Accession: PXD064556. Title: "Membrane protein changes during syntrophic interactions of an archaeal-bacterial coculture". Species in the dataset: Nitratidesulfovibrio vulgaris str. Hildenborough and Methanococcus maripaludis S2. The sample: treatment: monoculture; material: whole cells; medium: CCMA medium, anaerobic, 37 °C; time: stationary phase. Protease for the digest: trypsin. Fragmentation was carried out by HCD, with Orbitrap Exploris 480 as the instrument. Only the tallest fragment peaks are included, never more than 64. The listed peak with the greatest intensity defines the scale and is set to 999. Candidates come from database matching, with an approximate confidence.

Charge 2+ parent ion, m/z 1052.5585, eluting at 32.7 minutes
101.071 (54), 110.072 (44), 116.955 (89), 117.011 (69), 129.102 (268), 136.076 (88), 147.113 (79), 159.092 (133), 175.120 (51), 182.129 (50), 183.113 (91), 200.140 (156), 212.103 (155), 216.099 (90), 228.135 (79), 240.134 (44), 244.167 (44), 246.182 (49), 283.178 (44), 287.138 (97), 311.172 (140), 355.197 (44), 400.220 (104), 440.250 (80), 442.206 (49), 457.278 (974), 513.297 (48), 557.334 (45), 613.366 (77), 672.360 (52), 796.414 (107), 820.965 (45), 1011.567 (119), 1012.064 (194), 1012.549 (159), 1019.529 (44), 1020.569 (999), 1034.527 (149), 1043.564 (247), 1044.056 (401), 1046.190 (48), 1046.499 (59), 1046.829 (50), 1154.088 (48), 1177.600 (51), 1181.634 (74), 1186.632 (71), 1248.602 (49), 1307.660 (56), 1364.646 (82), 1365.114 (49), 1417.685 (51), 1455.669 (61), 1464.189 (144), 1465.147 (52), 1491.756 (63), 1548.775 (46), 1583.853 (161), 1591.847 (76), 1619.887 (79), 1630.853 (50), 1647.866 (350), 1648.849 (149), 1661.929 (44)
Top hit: QSAIIGNILRDM[+15.9949]YGVPNVK
Conf.: 90%
Molecular formula: C92H154N26O28S | From protein: Small ribosomal subunit protein uS15 (rps15, Q6LWX5) | Taxon: Methanococcus maripaludis | Residues the ladder does not order: Q1-S2, G6-I8, L9-Y13, P16-N17
Peak annotations: 101.071 a1; 129.102 y1-H2O; 136.076 imm Y; 147.113 y1; 200.140 internal NI-CO; 212.103 internal PN; 216.099 b2; 228.135 internal NI; 246.182 y2; 287.138 b3; 311.172 internal VPN; 400.220 b4; 440.250 y4-NH3; 457.278 y4; 513.297 b5; 613.366 y6; 796.414 y14(2+); 1020.569 precursor-CH4SO(2+); 1043.564 precursor-H2O(2+); 1044.056 precursor-NH3(2+); 1307.660 y11; 1491.756 b13; 1548.775 b14; 1583.853 b15-CH4SO; 1591.847 y14; 1630.853 b15-NH3; 1647.866 b15